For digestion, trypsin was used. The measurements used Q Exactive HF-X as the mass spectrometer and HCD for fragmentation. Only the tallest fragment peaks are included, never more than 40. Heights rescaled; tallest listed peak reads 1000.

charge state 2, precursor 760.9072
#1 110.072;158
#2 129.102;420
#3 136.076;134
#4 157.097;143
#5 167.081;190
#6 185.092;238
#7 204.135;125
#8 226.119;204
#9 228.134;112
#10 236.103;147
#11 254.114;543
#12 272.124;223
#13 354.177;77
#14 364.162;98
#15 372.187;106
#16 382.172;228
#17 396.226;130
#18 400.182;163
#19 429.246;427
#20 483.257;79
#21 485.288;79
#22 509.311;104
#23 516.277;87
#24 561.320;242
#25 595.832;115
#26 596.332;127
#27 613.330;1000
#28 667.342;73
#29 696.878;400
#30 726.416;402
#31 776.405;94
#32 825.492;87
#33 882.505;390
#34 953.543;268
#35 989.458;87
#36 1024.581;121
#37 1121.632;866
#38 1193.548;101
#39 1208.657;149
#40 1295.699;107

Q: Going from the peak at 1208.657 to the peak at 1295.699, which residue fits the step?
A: The difference is 87.042, which corresponds to serine (S), residue mass 87.032.

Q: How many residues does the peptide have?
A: 17 residues in total.

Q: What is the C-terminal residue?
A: Lysine, K.

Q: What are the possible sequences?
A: GAPSSPAAGVLPSPQGK (secure, 99%)

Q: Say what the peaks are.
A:
- 129.102: y1-H2O
- 157.097: internal GV
- 167.081: internal PS-H2O
- 185.092: internal PS
- 204.135: y2
- 226.119: b3
- 228.134: internal AGV
- 254.114: internal PSS-H2O
- 272.124: internal PSS
- 372.187: a5
- 382.172: b5-H2O
- 396.226: internal PAAGV
- 400.182: b5
- 429.246: y4
- 509.311: internal PAAGVL
- 516.277: y5
- 561.320: y12++
- 595.832: y13-H2O++
- 596.332: y13-H2O++ isotope
- 613.330: y6
- 696.878: y15++
- 726.416: y7
- 882.505: y9
- 953.543: y10
- 1024.581: y11
- 1121.632: y12
- 1208.657: y13
- 1295.699: y14